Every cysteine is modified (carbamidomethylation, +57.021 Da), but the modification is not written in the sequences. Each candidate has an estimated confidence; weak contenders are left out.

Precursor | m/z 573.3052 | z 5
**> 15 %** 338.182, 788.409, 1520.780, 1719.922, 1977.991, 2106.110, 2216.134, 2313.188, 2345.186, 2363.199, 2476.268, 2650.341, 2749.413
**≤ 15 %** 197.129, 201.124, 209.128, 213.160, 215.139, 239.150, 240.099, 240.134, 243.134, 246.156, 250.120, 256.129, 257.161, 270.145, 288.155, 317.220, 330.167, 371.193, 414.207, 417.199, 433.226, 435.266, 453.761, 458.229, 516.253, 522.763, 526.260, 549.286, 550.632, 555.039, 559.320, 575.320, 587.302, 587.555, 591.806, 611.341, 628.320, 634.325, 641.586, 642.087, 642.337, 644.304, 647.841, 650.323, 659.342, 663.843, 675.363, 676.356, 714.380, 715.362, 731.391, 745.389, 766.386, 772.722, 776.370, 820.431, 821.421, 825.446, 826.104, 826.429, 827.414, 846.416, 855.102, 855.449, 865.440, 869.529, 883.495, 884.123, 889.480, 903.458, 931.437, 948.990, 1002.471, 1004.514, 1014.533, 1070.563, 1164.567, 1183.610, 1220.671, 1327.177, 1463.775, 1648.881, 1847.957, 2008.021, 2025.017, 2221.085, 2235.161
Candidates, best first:
- IVSSIEQKEEAKGNESQVALIRDYR	0.99
Molecular formula: C122H204N36O43 | Theoretical neutral mass: 2861.4883 Da | Error: +0.5 ppm | Matched intensity: 70% | Bond coverage: 19 of 24 | Protein: 14-3-3 protein homolog (BMH1, O42766) | Neutral mass: 2861.490 Da | Residues the ladder does not order: Q17-V18, A19-L20, I21-D23, Y24-R25
Labelled peaks: {"y2": 338.18, "y7^2": 453.76, "y10": 1220.67, "y11^2": 675.36, "y12": 1463.78, "y13": 1520.78, "y14": 1648.88, "y15": 1719.92, "y17": 1977.99, "y18": 2106.11, "y19^3": 745.39, "y20": 2363.20, "y20^3": 788.41, "y21": 2476.27, "y21^3": 826.10, "y22^3": 855.10, "y23": 2650.34, "y23^3": 884.12, "y24": 2749.41, "b2": 213.16, "b9": 1014.53, "b16^2": 865.44, "b20^3": 714.38, "y7-NH3": 889.48, "y19-H2O": 2216.13, "y20-H2O": 2345.19, "b6-H2O": 611.34, "internal SI": 201.12, "internal IE-CO": 215.14, "internal IE": 243.13, "internal QK": 257.16, "internal SSI-H2O": 270.15, "internal SSI": 288.16, "internal SIE": 330.17, "internal IEQ": 371.19, "internal SSIE": 417.20}

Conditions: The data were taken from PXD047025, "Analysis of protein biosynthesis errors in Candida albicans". Sampled organism(s): Candida albicans. Recorded for this sample: strain: T0; genotype: wild type; material: cells; medium: YPD; time: exponential phase (OD 1.0-1.5). Proteins were proteolysed with trypsin. Recorded on Q Exactive.